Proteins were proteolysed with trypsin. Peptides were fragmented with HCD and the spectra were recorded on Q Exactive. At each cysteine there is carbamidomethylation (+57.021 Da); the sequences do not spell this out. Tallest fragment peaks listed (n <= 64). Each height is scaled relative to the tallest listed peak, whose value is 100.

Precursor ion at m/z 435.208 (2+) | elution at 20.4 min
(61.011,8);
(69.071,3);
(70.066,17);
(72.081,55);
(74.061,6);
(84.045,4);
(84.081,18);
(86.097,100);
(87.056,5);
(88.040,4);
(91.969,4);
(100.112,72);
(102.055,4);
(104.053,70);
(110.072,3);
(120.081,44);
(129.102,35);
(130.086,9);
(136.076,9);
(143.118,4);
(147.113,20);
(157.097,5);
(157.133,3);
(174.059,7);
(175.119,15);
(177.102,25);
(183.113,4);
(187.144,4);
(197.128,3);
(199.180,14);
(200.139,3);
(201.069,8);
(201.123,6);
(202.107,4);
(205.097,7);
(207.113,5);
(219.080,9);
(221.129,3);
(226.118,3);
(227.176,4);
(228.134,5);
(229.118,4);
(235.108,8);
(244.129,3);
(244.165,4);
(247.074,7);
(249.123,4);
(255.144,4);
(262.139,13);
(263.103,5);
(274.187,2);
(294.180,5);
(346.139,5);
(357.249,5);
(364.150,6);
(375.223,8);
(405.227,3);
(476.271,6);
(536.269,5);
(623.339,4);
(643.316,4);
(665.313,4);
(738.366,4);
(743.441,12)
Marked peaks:
mz,ion
147.113,y1 +K
262.139,y2 +D
375.223,y3 +L
476.271,y4 +T
623.339,y5 +F
738.366,y6 +D
247.074,b2 +MD
129.102,y1-18
130.086,y1-17
244.129,y2-18
219.080,a2
346.139,int(DFT-18)
364.150,int(DFT)
74.061,imm. T
84.081,imm. K-17
86.097,imm. L/I
88.040,imm. D
104.053,imm. M
120.081,imm. F
Call: MDFTLDK
Confidence: 0.99
PTMs: none
Formula: C38H60N8O13S
Monoisotopic mass: 868.4001 Da
Intensity explained: 49%
Backbone bonds with an ion: 6 of 6
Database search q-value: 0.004
Neutral mass: 868.401 Da